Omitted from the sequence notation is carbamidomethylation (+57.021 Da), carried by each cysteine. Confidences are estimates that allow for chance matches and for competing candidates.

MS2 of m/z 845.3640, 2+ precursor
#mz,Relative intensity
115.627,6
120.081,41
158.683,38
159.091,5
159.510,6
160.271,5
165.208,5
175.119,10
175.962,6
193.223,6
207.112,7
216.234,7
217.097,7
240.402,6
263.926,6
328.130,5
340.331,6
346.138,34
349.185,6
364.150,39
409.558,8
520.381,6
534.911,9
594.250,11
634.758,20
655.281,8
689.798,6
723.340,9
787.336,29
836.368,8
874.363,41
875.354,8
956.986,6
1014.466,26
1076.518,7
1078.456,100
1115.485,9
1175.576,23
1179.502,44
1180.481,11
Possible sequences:
1. FSEFTGFSGM(ox)SFSSR - confident, 99%
Calculated mass: 1688.7141 Da
Precursor error: -0.4 ppm
Bonds covered: 7 of 14
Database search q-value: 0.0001
Source protein: Trafficking kinesin-binding protein 1 (TRAK1, Q9UPV9)
Residues: 553-567
Precursor neutral mass: 1688.713 Da
Order not fixed by the main ion series: F1-E3, G6-F7, G9-F12
Fragment annotation:
| m/z | ion |
|---|---|
| 1078.456 | y10 |
| 1179.502 | y11 |
| 120.081 | imm(F) |
| 874.363 | y8 |
| 364.150 | b3 |
| 346.138 | b3-H2O |
| 787.336 | y7 |
| 594.250 | b5-H2O |
| 175.119 | y1 |
| 723.340 | y7-CH4SO |
| 655.281 | y12-NH3++ |
| 836.368 | p-H2O++ |
| 217.097 | b2-H2O |
| 207.112 | a2 |
| 349.185 | y3 |

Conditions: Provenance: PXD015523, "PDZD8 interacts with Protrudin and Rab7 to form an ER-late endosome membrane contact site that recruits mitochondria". Organism(s): Homo sapiens. Sample conditions: strain: HCT116; material: cells; treatment: DSP crosslinking; extract: immunoprecipitation, on-bead tryptic digest. The proteins were cleaved with trypsin. MS used: Q Exactive Plus. These are deconvoluted peaks, so an ion of higher charge, the precursor included, can appear at its 1+ m/z.